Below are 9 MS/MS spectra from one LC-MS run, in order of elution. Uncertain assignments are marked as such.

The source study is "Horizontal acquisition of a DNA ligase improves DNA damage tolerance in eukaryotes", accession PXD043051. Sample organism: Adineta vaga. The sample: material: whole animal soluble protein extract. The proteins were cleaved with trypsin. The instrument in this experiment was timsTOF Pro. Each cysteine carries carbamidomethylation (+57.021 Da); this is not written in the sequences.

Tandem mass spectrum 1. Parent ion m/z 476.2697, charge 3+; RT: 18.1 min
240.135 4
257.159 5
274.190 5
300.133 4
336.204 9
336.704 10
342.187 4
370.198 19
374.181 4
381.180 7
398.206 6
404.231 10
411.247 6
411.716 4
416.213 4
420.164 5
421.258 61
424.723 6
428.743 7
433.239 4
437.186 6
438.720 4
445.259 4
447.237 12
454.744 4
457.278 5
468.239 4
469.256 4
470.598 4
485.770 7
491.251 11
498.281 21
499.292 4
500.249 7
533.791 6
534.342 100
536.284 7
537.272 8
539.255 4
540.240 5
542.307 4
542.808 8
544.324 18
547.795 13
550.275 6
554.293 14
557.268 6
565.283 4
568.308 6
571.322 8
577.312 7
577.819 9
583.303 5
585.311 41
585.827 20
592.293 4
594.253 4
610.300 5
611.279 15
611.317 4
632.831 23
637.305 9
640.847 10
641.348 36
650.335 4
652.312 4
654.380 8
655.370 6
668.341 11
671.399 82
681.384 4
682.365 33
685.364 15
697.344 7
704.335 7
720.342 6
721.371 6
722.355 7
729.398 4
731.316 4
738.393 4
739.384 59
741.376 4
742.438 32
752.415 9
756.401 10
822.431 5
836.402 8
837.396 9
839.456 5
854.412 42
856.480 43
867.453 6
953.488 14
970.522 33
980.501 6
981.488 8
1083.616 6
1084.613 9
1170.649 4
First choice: not identified

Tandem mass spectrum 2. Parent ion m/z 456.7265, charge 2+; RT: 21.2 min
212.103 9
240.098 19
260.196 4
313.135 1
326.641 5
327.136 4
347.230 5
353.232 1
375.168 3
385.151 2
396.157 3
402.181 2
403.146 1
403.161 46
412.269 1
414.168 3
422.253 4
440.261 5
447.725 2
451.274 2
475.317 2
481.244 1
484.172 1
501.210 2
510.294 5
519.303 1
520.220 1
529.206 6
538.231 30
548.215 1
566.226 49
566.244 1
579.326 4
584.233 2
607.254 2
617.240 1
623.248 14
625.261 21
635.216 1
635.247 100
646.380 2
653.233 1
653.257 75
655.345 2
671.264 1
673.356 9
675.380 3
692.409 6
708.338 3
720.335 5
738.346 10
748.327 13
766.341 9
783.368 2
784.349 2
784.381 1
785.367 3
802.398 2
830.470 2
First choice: QE[-18.0106]YYSIK (55%); anything else (45%)
Ion assignments: 635.247 = b5-H2O | 653.257 = b5 | 566.226 = b4 | 403.161 = b3 | 538.231 = a4 | 625.261 = a5 | 240.098 = b2 | 748.327 = b6-H2O | 738.346 = a6 | 766.341 = b6 | 673.356 = y5 | 212.103 = a2 | 347.230 = y3 | 510.294 = y4 | 260.196 = y2 | 327.136 = int YY | 375.168 = a3 | 414.168 = int YYS | 396.157 = int YYS-H2O | 385.151 = b3-H2O | 447.725 = p-H2O^2 | 655.345 = y5-H2O | 548.215 = b4-H2O | 784.381 = y6

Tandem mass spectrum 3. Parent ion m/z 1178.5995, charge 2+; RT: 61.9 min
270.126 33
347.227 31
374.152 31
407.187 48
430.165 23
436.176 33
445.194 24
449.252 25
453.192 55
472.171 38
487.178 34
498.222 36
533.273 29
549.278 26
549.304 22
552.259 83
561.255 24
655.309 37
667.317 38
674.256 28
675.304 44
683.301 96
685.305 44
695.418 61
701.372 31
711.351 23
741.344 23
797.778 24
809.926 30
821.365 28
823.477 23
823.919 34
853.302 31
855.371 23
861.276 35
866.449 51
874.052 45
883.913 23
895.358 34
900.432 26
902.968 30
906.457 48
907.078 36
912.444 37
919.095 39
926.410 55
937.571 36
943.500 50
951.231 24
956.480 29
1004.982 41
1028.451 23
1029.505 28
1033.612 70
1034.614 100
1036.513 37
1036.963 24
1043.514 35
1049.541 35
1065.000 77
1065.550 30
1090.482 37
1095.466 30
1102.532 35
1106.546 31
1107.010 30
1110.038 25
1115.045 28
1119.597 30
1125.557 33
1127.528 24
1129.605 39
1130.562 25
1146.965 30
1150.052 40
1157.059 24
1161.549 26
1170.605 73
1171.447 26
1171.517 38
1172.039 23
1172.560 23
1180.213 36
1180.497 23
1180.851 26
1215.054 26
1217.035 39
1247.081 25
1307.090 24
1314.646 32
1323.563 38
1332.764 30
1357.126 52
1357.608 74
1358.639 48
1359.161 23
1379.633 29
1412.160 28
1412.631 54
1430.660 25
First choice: HEWVMPDEALDPIGAPPR[+14.0157]PSK (35%); anything else (65%)
Ion assignments: 683.301 = b5 | 552.259 = b4 | 1033.612 = y10 | 695.418 = y6 | 453.192 = b3 | 943.500 = y18-H2O^2 | 1004.982 = b18-NH3^2 | 1323.563 = b11 | 1095.466 = b9 | 1332.764 = y13 | 902.968 = y17^2 | 823.477 = y8

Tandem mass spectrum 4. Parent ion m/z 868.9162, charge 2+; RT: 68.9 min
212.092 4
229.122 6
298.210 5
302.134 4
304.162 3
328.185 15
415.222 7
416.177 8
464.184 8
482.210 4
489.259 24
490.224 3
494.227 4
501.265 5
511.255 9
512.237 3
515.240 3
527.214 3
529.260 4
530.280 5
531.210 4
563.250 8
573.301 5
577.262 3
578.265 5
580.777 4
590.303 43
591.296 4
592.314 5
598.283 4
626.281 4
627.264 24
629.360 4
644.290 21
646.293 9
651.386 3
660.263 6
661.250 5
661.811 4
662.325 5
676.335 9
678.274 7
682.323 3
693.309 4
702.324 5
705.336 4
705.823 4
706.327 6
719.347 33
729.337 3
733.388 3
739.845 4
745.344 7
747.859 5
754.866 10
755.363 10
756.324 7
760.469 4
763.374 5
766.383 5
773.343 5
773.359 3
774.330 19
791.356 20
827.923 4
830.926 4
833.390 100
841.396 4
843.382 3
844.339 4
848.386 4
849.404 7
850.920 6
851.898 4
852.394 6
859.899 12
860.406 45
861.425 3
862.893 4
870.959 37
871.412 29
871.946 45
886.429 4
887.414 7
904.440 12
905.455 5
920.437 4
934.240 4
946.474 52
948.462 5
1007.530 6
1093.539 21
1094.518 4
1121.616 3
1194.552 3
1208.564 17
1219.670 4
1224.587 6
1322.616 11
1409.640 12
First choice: no peptide assigned

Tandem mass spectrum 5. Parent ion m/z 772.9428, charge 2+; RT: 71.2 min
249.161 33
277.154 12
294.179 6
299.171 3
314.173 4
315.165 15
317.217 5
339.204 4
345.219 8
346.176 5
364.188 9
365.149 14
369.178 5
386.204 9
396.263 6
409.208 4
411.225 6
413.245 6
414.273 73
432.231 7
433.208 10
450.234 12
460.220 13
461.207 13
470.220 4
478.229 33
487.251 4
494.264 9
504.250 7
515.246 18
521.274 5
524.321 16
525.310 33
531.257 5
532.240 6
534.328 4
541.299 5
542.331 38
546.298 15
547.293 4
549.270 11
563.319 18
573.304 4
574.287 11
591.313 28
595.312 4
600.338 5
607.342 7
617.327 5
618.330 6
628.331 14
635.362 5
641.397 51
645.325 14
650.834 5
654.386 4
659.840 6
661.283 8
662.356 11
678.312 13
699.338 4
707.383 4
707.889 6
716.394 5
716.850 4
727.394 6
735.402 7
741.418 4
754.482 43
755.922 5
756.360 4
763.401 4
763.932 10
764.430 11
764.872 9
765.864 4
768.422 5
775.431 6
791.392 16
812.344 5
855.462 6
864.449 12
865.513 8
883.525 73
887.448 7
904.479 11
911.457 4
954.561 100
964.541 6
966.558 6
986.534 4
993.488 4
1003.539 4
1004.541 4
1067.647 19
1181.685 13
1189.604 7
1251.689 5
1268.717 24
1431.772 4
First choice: IYSNLAEIVQPLGK (75%); anything else (25%)
Ion assignments: 954.561 = y9 | 883.525 = y8 | 414.273 = y4 | 641.397 = y6 | 754.482 = y7 | 542.331 = y5 | 525.310 = y5-NH3 | 478.229 = b4 | 249.161 = a2 | 591.313 = b5 | 1268.717 = y12 | 1067.647 = y10 | 563.319 = a5 | 791.392 = b7 | 315.165 = int SNL | 645.325 = b6-NH3 | 461.207 = b4-NH3 | 460.220 = b4-H2O | 1181.685 = y11 | 450.234 = a4 | 277.154 = b2 | 574.287 = b5-NH3 | 904.479 = b8 | 662.356 = b6 | 764.430 = p-NH3^2 | 763.932 = p-H2O^2 | 386.204 = int SNLA | 364.188 = b3 | 865.513 = y8-H2O | 887.448 = b8-NH3 | 707.889 = y13-NH3^2 | 396.263 = y4-H2O | 716.394 = y13^2 | 346.176 = b3-H2O | 1251.689 = y12-NH3 | 317.217 = y3 | 763.401 = a7 | 314.173 = int LAE | 573.304 = b5-H2O | 1431.772 = y13 | 707.383 = y13-H2O^2 | 1004.541 = b9 iso1 | 1003.539 = b9 | 339.204 = int QPL | 534.328 = y10^2 | 299.171 = int NLA

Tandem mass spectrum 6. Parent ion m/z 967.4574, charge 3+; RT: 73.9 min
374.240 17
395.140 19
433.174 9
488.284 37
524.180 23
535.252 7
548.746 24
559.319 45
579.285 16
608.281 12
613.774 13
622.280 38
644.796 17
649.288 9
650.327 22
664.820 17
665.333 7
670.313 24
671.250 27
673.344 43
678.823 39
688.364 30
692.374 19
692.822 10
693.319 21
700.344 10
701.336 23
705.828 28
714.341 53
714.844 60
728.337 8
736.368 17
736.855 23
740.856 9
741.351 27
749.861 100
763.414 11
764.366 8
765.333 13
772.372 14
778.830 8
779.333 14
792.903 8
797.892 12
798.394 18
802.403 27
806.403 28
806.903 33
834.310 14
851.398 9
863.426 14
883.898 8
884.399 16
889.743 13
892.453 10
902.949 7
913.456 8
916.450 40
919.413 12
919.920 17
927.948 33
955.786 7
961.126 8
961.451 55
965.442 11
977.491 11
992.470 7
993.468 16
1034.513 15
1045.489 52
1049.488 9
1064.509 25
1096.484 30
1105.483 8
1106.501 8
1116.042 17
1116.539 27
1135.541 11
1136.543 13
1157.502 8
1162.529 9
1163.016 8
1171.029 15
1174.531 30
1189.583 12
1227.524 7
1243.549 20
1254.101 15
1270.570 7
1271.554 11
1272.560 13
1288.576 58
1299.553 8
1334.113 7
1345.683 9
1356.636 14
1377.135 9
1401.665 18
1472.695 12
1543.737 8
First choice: unidentified

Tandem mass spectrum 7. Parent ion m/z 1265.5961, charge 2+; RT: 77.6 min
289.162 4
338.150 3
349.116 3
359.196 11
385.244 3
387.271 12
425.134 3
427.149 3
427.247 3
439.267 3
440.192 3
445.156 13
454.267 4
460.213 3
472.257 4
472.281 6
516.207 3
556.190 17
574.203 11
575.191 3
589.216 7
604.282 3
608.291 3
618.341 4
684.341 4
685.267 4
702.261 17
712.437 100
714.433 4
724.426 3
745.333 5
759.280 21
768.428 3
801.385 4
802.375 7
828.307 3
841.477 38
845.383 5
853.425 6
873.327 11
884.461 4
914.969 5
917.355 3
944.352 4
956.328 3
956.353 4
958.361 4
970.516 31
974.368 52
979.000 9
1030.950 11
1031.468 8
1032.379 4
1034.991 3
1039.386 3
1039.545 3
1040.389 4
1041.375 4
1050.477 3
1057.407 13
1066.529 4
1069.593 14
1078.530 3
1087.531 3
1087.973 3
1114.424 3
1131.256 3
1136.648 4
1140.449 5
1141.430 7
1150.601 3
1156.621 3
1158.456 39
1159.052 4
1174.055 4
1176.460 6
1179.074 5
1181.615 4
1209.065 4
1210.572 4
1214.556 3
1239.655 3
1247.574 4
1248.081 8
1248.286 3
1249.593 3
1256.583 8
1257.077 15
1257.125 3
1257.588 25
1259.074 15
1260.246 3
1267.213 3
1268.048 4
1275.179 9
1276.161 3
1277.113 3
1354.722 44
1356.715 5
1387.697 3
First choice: [+27.9949]-ADESEQANTTTPTSVEEPLDLVR (35%); anything else (65%)
Ion assignments: 712.437 = y6 | 974.368 = b9 | 1354.722 = y12 | 1158.456 = b11-H2O | 841.477 = y7 | 970.516 = y8 | 1257.588 = p-NH3^2 iso1 | 759.280 = b7 | 1257.077 = p-NH3^2 | 1069.593 = y9 | 1057.407 = b10-H2O | 387.271 = y3 | 873.327 = b8 | 1256.583 = p-H2O^2 | 1176.460 = b11 | 956.353 = b9-H2O | 1239.655 = y11-H2O | 1156.621 = y10

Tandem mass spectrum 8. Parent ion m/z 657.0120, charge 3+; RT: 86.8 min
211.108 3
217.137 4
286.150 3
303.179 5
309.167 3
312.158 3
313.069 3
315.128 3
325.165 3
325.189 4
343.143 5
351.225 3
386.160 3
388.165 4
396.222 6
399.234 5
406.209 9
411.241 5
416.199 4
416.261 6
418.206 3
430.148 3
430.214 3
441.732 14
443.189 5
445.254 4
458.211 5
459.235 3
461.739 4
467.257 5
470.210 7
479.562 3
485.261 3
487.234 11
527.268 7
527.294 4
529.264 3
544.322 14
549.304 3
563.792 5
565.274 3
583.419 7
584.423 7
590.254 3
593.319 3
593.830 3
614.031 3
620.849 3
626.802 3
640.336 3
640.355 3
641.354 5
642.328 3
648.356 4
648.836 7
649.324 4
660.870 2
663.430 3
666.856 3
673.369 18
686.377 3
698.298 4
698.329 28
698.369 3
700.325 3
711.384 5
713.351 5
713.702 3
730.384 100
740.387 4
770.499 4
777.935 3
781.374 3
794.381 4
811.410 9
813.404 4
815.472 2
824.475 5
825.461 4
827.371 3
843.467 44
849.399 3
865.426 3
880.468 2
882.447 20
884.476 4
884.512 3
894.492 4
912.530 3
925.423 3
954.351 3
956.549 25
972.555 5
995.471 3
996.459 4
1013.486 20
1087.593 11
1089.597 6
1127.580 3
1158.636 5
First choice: MGQVAPNLAMLIGEQVGAR[+14.0157] (35%); anything else (65%)
Ion assignments: 730.384 = y7 | 843.467 = y8 | 698.329 = b7 | 956.549 = y9 | 882.447 = b9 | 1013.486 = b10 | 673.369 = y6 | 544.322 = y5 | 487.234 = b5 | 1087.593 = y10 | 811.410 = b8 | 470.210 = b5-NH3 | 527.268 = int PNLAM | 396.222 = int QVAP | 416.261 = y4 | 713.351 = y7-NH3 | 399.234 = y4-NH3 | 1158.636 = y11 | 416.199 = b4 | 527.294 = y5-NH3 | 996.459 = b10-NH3 | 825.461 = y8-H2O | 794.381 = b8-NH3 | 325.189 = int PNL | 865.426 = b9-NH3 | 459.235 = a5 | 315.128 = int GEQ | 430.214 = int NLAM | 995.471 = b10-H2O

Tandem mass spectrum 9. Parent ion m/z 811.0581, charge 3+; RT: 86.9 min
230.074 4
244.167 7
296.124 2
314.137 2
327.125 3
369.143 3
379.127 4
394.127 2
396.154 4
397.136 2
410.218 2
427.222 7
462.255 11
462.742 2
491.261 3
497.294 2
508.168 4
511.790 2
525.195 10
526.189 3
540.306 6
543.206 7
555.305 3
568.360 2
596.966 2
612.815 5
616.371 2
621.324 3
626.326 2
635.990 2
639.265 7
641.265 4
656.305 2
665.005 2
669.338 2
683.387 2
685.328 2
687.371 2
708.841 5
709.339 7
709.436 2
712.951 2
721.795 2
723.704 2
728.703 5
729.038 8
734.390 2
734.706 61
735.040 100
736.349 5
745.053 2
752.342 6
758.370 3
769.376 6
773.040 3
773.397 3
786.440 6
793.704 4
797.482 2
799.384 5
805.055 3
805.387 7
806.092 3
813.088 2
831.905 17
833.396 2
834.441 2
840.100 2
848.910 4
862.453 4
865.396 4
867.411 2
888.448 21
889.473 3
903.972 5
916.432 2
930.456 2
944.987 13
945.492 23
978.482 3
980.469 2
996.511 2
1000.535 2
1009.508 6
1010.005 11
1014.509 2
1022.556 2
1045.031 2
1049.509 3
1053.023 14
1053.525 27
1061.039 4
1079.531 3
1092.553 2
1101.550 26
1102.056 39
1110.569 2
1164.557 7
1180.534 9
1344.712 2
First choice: no reliable match